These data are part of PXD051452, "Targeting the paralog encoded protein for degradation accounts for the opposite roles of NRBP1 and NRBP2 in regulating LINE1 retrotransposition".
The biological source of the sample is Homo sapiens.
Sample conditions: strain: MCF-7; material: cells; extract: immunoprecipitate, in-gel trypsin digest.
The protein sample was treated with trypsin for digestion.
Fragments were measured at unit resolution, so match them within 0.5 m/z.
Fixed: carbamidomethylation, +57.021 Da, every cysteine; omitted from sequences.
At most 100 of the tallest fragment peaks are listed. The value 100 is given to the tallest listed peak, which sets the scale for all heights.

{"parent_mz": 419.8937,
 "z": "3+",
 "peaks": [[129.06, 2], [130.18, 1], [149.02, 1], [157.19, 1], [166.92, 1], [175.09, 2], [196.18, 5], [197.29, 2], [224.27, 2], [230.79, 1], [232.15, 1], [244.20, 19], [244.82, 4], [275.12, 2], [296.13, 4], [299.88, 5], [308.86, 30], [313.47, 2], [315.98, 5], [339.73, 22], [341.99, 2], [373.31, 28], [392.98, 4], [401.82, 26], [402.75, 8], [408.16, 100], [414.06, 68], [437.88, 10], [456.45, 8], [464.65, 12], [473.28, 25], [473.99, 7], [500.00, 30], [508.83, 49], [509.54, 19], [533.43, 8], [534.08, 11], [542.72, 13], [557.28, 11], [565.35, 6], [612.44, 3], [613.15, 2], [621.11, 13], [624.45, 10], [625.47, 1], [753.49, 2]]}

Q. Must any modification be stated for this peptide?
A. None.

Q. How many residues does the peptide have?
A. It has 10 residues.

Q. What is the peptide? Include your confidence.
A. QLAAEEERRR 99%

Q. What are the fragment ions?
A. 244.20 y3(2+), 308.86 y4(2+), 373.31 y5(2+), 437.88 y6(2+), 473.28 y7(2+), 315.98 y7(3+), 508.83 y8(2+), 339.73 y8(3+), 565.35 y9(2+), 542.72 b9(2+), 500.00 y8-18(2+), 224.27 b2-18, 296.13 b3-17, 533.43 b9-18(2+), 414.06 precursor-18(3+)

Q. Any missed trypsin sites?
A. The enzyme failed to cut after R8 and R9, giving a count of 2.

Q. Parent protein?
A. Plectin (PLEC, Q15149), residues 2111 to 2120.

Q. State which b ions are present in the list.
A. b9.

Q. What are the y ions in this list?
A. y3, y4, y5, y6, y7, y8 and y9.